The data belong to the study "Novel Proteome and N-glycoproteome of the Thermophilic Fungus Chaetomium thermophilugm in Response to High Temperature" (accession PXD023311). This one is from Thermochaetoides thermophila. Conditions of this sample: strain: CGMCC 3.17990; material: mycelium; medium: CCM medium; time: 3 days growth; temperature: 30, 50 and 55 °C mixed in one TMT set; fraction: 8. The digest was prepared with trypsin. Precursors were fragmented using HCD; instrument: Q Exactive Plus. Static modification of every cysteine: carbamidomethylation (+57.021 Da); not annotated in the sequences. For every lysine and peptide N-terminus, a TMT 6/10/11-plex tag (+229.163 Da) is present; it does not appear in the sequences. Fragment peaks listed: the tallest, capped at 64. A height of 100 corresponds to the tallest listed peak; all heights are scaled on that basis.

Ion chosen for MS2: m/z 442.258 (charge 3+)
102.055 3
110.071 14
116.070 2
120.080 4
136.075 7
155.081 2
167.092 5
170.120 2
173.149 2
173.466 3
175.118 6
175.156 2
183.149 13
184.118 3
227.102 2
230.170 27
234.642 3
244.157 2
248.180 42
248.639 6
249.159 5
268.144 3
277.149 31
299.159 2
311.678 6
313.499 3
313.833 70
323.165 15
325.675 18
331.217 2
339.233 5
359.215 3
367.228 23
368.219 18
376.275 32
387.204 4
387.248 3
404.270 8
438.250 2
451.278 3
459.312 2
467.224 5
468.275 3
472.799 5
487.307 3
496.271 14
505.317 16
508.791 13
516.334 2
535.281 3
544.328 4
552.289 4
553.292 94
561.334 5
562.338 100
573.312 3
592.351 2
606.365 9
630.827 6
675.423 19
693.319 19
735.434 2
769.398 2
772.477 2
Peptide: HEGPIGEK
Match probability: 0.99
Mods: only the fixed ones; Molecular formula: C53[13C]8H99N13[15N]2O17; Share of listed intensity explained: 58%; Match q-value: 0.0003; Protein match: Importin N-terminal domain-containing protein (CTHT_0058700, G0SCX4); Position in protein: 349-356; Protein's organism: Chaetomium thermophilum; Neutral mass: 1323.752 Da; Order not fixed by the main ion series: none
Fragment matches: y1+ +K at 376.28; y2+ +E at 505.32; y3+ +G at 562.34; y4+ +I at 675.42; y5+ +P at 772.48; b1+ +H at 367.23; b1++ at 184.12; b2+ +E at 496.27; b2++ at 248.64; b3+ +G at 553.29; b3++ at 277.15; b4++ +P at 325.68; y2-H2O+ at 487.31; y2-H2O++ at 244.16; y3-H2O+ at 544.33; b3-H2O+ at 535.28; b3-H2O++ at 268.14; a1+ at 339.23; a2+ at 468.28; internal-GP at 155.08; immonium E at 102.06; immonium H at 110.07; whole tag at 230.17